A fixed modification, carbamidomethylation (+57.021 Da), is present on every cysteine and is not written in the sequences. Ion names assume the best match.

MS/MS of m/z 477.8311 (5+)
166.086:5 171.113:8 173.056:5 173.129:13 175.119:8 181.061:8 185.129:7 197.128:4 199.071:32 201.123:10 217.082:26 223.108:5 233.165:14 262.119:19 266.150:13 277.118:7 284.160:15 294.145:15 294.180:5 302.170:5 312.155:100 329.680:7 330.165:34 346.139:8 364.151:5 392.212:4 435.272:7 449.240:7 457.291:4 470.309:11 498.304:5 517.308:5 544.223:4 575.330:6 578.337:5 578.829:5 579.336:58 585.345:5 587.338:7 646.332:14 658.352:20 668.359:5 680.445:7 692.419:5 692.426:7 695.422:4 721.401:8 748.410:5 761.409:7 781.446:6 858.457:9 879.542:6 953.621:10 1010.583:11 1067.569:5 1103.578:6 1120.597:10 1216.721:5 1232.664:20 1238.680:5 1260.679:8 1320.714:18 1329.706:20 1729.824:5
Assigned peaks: 575.330 -> y4; 761.409 -> y5; 1238.680 -> y9; 171.113 -> b2; 544.223 -> b5
Proposed peptide: AVEDEISNECHNLLWHYKK 90%
Elemental formula: C105H157N29O33S | Monoisotopic mass: 2384.1219 Da | Precursor mass error: -1.2 ppm | Backbone bonds with an ion: 5 of 18 | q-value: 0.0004 | From protein: Golgi apparatus protein 1 (NEMVEDRAFT_v1g81294, A7RHA9) | Residues: 35-53 | Protein's organism: Nematostella vectensis | Observed mass: 2384.119 Da | Order taken from the database: A1-V2, E3-E5, I6-C10, H11-L14, H16-K19

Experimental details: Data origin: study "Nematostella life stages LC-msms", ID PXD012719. Source species: Nematostella vectensis. The enzyme used for digestion was trypsin. The mass spectrometer was Q Exactive. The software merged each recognised isotope cluster into one peak at charge 1.